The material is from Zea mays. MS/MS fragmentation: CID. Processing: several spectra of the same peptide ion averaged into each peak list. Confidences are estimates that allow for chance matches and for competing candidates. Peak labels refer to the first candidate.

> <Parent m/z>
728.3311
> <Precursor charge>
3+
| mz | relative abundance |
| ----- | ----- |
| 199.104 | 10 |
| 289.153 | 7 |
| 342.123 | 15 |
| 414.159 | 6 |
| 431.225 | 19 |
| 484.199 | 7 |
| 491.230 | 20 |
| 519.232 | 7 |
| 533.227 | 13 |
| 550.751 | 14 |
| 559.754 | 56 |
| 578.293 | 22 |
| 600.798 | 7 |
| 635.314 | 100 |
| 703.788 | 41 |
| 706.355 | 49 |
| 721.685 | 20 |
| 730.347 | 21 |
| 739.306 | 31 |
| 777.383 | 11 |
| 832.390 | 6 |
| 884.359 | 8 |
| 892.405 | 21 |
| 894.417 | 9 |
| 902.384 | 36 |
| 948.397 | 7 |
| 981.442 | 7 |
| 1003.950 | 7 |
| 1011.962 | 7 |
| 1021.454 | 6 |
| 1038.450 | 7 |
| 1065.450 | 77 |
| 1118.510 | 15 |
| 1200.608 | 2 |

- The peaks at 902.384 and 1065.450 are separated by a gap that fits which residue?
  Difference 163.066, in line with tyrosine (Y) (residue mass 163.063).

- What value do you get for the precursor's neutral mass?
  Neutral mass: 2181.971 Da; formula: (m/z − 1.00728) × 3.

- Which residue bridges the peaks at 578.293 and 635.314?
  A gap of 57.021 fits glycine (G), residue mass 57.021.

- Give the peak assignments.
  289.15 [y3], 342.12 [int PED], 431.23 [y5], 484.20 [int PEDAA], 533.23 [b8++], 550.75 [y12-H2O++], 559.75 [y12++], 578.29 [y6], 635.31 [y7], 703.79 [b11++], 706.36 [y8], 739.31 [b12++], 777.38 [y9], 884.36 [b7-H2O], 892.41 [y10], 902.38 [b7], 1021.45 [y11], 1065.45 [b8], 1118.51 [y12]

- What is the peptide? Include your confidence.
  RPFQEEDYPEDAAGFAAGGR
Certainty: very high, 99%
Could also be: none